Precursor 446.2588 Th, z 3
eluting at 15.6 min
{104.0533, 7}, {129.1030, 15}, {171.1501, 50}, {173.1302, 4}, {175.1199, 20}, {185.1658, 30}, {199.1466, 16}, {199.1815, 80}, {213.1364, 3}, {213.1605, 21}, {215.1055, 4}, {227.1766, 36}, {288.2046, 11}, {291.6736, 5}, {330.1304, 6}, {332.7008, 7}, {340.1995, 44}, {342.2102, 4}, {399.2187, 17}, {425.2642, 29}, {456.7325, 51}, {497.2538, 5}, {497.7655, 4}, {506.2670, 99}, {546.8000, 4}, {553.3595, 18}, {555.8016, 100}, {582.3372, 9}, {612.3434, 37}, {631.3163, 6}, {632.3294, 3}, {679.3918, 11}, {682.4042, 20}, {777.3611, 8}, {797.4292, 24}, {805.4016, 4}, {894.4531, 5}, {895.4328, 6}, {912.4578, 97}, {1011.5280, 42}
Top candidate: ILVVDDEKHIR
P(correct): 99%
Formula: C59H101N17O18
Theoretical neutral mass: 1335.7510 Da
Precursor mass error: +2.6 ppm
Share of listed intensity explained: 87%
Backbone bonds with an ion: 10 of 10
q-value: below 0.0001
From protein: Two-component system response regulator (C3Y92_06865, A0A4P6HIJ3)
Measured neutral mass: 1335.755 Da
Order not fixed by the main ion series: none
Peak annotations:
171.1501: internal VV-CO
175.1199: y1
185.1658: internal LV-CO
199.1466: internal VV
199.1815: a2
213.1364: y3++
213.1605: internal LV
215.1055: internal VD
227.1766: b2
288.2046: y2
330.1304: internal VDD
332.7008: y5-H2O++
399.2187: y6++
425.2642: y3
456.7325: y7++
506.2670: y8++
546.8000: y9-H2O++
553.3595: y4
555.8016: y9++
612.3434: y10++
682.4042: y5
797.4292: y6
894.4531: y7-H2O
895.4328: y7-NH3
912.4578: y7
1011.5280: y8

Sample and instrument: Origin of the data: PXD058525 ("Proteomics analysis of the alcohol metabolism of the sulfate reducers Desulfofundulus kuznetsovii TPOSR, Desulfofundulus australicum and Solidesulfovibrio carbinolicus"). Proteolysis was carried out with trypsin. The instrument in this experiment was Orbitrap Exploris 480; ions were fragmented by HCD.